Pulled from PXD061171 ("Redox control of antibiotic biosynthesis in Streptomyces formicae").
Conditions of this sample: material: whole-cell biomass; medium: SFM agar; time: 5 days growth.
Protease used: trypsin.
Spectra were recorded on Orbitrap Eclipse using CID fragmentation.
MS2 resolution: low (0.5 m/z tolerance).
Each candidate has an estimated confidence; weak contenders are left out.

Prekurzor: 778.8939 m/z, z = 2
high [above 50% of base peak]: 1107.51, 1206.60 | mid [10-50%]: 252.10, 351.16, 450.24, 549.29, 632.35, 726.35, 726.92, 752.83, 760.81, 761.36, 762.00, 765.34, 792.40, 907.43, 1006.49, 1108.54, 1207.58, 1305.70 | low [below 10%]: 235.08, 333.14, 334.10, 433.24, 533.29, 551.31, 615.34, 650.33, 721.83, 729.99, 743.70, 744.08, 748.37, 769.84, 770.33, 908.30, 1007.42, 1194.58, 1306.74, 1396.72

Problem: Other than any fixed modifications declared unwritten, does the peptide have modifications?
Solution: No modifications to list.

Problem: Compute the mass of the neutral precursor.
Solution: The expression (m/z − 1.00728) × 2 evaluates to 1555.773 Da.

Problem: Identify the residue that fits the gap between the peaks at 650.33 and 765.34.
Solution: Gap of 115.01 observed, consistent with residue mass 115.03 for aspartate (D).

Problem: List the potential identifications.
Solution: NHVVTVDGSVWSTR
How sure: high, 99%

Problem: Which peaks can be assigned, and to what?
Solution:
* 235.08 = b2-NH3
* 252.10 = b2
* 333.14 = b3-H2O
* 334.10 = b3-NH3
* 351.16 = b3
* 433.24 = b4-NH3
* 450.24 = b4
* 533.29 = b5-H2O
* 549.29 = y4
* 551.31 = b5
* 632.35 = b6-H2O
* 650.33 = b6
* 721.83 = y13 2+
* 748.37 = b7-NH3
* 765.34 = b7
* 769.84 = parent-H2O 2+
* 792.40 = y7
* 907.43 = y8
* 908.30 = y8 isotope
* 1006.49 = y9
* 1007.42 = y9 isotope
* 1107.51 = y10
* 1108.54 = y10 isotope
* 1194.58 = b11
* 1206.60 = y11
* 1207.58 = y11 isotope
* 1305.70 = y12
* 1306.74 = y12 isotope

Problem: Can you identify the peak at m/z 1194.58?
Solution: mz=1194.58; ion=b11; description=the first 11 residues (NHVVTVDGSVW), charge 1+

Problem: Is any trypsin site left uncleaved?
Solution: None present.